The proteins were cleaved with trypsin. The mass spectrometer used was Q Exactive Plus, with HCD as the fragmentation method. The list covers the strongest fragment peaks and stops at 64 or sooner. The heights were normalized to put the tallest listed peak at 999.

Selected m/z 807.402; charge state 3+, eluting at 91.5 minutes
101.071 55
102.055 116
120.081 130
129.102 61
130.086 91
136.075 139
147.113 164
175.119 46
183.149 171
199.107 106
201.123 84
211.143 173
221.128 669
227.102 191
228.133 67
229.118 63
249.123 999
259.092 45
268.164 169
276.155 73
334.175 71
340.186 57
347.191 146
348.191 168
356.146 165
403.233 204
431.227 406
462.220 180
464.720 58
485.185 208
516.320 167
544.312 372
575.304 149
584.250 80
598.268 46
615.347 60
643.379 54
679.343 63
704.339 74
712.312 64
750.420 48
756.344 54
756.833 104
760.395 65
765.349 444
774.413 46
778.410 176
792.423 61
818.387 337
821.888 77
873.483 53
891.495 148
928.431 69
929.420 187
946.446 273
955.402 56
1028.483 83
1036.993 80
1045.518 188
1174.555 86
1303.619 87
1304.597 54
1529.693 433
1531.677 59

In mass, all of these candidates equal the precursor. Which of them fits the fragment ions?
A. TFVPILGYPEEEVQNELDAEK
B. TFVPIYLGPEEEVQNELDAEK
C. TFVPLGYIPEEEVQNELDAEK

C

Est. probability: 99%
Peaks accounted for: immonium Q (101.07) | immonium E (102.06) | immonium F (120.08) | y1-H2O (129.10) | y1-NH3 (130.09) | immonium Y (136.08) | y1 (147.11) | int PL-CO (183.15) | int PE-CO (199.11) | int EV-CO (201.12) | int PL (211.14) | a2 (221.13) | int PE (227.10) | int VQ (228.13) | int EV (229.12) | b2 (249.12) | int EE (259.09) | int PLG (268.16) | y2 (276.16) | int LGY (334.18) | int IPE (340.19) | y3 (347.19) | b3 (348.19) | int PEE (356.15) | int PLGY (431.23) | y4 (462.22) | y8-H2O 2+ (464.72) | int PEEE (485.19) | int PLGYI (544.31) | y5 (575.30) | int PEEEV (584.25) | b6 (615.35) | y6 (704.34) | int PEEEVQ (712.31) | a7 (750.42) | y13-H2O 2+ (756.34) | y13-NH3 2+ (756.83) | b7-H2O (760.40) | y13 2+ (765.35) | b7 (778.41) | y7 (818.39) | y14 2+ (821.89) | b8-H2O (873.48) | b8 (891.50) | y8-H2O (928.43) | y8-NH3 (929.42) | y8 (946.45) | y9-NH3 (1028.48) | y18 2+ (1036.99) | y9 (1045.52) | y10 (1174.56) | y13 (1529.69)